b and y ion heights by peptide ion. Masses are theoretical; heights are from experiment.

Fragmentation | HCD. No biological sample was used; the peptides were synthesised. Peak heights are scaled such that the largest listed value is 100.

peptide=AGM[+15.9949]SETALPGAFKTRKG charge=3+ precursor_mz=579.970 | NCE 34
129.07 7 b2
204.13 2 y2
276.10 14 b3
360.24 2 y3
363.13 4 b4
368.73 3 y6^2
404.25 3 y7^2
432.76 7 y8^2
461.28 7 y4
481.28 100 y9^2
537.82 19 y10^2
573.34 14 y11^2
589.38 9 y5
623.87 26 y12^2
639.31 2 b13^2
688.39 9 y13^2
731.90 28 y14^2
736.45 10 y6
807.48 5 y7
864.51 13 y8
961.56 80 y9
1074.64 4 y10
1145.68 2 y11

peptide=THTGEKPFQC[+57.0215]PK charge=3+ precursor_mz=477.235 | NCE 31
147.11 8 y1
239.11 97 b2
244.17 24 y2
340.16 9 b3
376.19 6 b7^2
388.69 52 y6^2
397.18 4 b4
404.20 20 y3
452.74 14 y7^2
526.23 15 b5
532.25 19 y4
545.77 11 y9^2
596.29 56 y10^2
679.32 35 y5
776.38 100 y6

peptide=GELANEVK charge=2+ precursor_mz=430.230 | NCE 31
147.11 17 y1
187.07 63 b2
246.18 33 y2
300.16 8 b3
337.20 4 y6^2
375.22 8 y3
489.27 39 y4
560.30 100 y5
673.39 83 y6

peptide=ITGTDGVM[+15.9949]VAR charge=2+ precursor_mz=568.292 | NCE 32
175.12 10 y1
215.14 58 b2
246.16 11 y2
272.16 1 b3
324.68 1 y6^2
345.22 10 y3
373.21 3 b4
382.19 4 y7^2
432.72 6 y8^2
461.23 3 y9^2
488.24 3 b5
492.26 28 y4
511.75 11 y10^2
591.33 9 y5
648.35 47 y6
763.38 39 y7
864.42 15 y8
921.45 100 y9
1022.49 41 y10

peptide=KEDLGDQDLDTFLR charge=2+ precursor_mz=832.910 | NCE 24
175.12 26 y1
258.14 19 b2
288.20 8 y2
373.17 55 b3
435.27 9 y3
486.26 29 b4
536.32 100 y4
543.28 12 b5
615.78 2 b11^2
646.83 3 y11^2
651.35 22 y5
658.30 78 b6
689.31 2 b12^2
704.34 4 y12^2
764.43 55 y6
768.86 14 y13^2
786.36 8 b7
879.46 28 y7
901.39 38 b8
1007.52 72 y8
1014.47 6 b9
1122.54 20 y9
1129.50 62 b10
1179.56 77 y10
1230.55 5 b11
1292.65 44 y11
1377.62 6 b12
1407.68 50 y12
1490.70 10 b13
1536.72 37 y13

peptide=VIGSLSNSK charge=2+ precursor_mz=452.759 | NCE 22
213.16 56 b2
270.18 3 b3
357.21 2 b4
403.22 8 y8^2
435.22 4 y4
548.30 4 y5
635.34 4 y6
692.36 100 y7
805.44 6 y8

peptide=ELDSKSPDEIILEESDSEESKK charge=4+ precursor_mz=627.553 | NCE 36
147.11 49 y1
243.13 100 b2
275.21 27 y2
354.18 8 y6^2
362.24 42 y3
455.21 33 y8^2
491.28 34 y4
519.73 21 y9^2
584.25 31 y10^2
620.33 20 y5
640.80 60 y11^2
660.32 11 b6
697.34 19 y12^2
707.36 77 y6
757.37 10 b7
818.40 7 y14^2
822.38 68 y7
872.40 31 b8
909.42 97 y8
924.44 9 y16^2
1001.44 20 b9
1038.46 96 y9
1114.53 12 b10
1167.50 87 y10
1280.59 43 y11
1393.67 9 y12

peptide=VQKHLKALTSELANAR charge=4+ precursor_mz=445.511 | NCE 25
175.12 4 y1
216.12 7 y4^2
228.13 6 b2
246.16 7 y2
272.66 14 y5^2
360.20 51 y3
369.56 2 b10^3
412.58 13 b11^3
431.24 100 y4
450.27 3 b12^3
459.80 3 b8^2
475.27 2 y13^3
510.32 9 b9^2
544.32 29 y5
553.84 16 b10^2
606.37 3 b5
618.36 90 b11^2
673.36 2 y6
674.90 17 b12^2
710.42 1 b13^2

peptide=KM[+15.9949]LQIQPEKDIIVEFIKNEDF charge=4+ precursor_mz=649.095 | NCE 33
166.09 100 y1
195.11 2 b3^2
259.14 5 b4^2
276.14 5 b2
281.11 12 y2
315.69 2 b5^2
379.72 4 b6^2
383.19 2 y6^2
389.22 3 b3
428.24 2 b7^2
456.73 3 y7^2
485.27 2 b12^3
517.28 16 b4
518.30 6 b13^3
524.20 3 y4
614.32 36 b10^2
627.32 4 y10^2
630.36 22 b5
652.29 31 y5
670.87 38 b11^2
727.41 19 b12^2
758.42 33 b6
765.38 19 y6
776.94 7 b13^2
810.10 6 b20^3
841.46 7 b14^2
912.45 12 y7
915.00 3 b15^2
971.54 4 b16^2
984.52 4 b8
1035.59 5 b17^2
1041.49 7 y8
1112.61 3 b9

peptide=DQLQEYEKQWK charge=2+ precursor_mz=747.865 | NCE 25
147.11 22 y1
244.09 100 b2
333.19 35 y2
357.18 29 b3
461.25 16 y3
485.24 10 b4
569.78 8 y8^2
589.35 25 y4
614.28 10 b5
626.32 41 y9^2
674.81 6 b10^2
690.35 63 y10^2
718.39 8 y5
777.34 8 b6
881.45 31 y6
906.38 10 b7
1010.49 45 y7
1138.55 35 y8
1162.54 35 b9
1251.64 16 y9
1348.62 16 b10

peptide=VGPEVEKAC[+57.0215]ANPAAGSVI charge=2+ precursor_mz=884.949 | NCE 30
132.10 3 y1
157.10 3 b2
231.17 25 y2
254.15 4 b3
318.20 3 y3
375.22 6 y4
383.19 37 b4
446.26 14 y5
482.26 30 b5
578.28 51 b11^2
611.30 30 b6
614.35 65 y7
626.80 47 b12^2
662.32 76 b13^2
697.84 45 b14^2
726.35 22 b15^2
728.39 5 y8
739.40 12 b7
769.87 19 b16^2
806.90 3 y16^2
810.44 25 b8
819.40 4 b17^2
970.47 15 b9
1041.50 24 b10
1155.55 100 b11
1158.59 5 y12
1252.60 3 b12
1287.64 10 y13
1323.64 22 b13
1386.70 3 y14
1394.67 14 b14
1451.69 4 b15
1538.73 4 b16

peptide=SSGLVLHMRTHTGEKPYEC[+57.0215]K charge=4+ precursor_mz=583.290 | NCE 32
147.11 31 y1
175.07 29 b2
232.09 11 b3
307.14 34 y2
345.18 9 b4
348.65 12 y5^2
502.92 6 b14^3
546.26 15 y13^3
556.26 11 y9^2
591.94 34 y14^3
629.64 57 y15^3
632.32 6 b17^3
662.66 58 y16^3
696.30 31 y5
700.36 23 y17^3
719.36 100 y18^3
728.68 6 b19^3
748.37 38 y19^3
818.88 17 y13^2
824.40 6 y6
887.41 28 y14^2
943.95 11 y15^2
993.49 9 y16^2
1078.54 6 y18^2

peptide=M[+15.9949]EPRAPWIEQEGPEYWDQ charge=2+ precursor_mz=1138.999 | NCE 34
147.08 72 y1
262.10 77 y2
277.09 20 b2
448.18 58 y3
530.24 44 b4
601.28 52 b5
611.25 25 y4
769.36 19 b13^2
837.34 36 y6
884.41 37 b7
894.36 20 y7
997.49 80 b8
1126.54 80 b9
1254.59 47 b10
1383.64 100 b11
1440.66 70 b12
1666.75 41 b14
1829.82 20 b15

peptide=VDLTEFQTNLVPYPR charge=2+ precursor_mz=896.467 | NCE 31
175.12 1 y1
215.10 6 b2
272.17 14 y2
328.19 6 b3
429.23 5 b4
435.24 3 y3
532.29 100 y4
558.28 5 b5
631.36 23 y5
705.35 3 b6
744.44 5 y6
833.40 2 b7
858.48 12 y7
934.45 1 b8
959.53 22 y8
1048.49 2 b9
1087.59 19 y9
1161.58 5 b10
1234.66 24 y10
1363.70 12 y11
1464.75 7 y12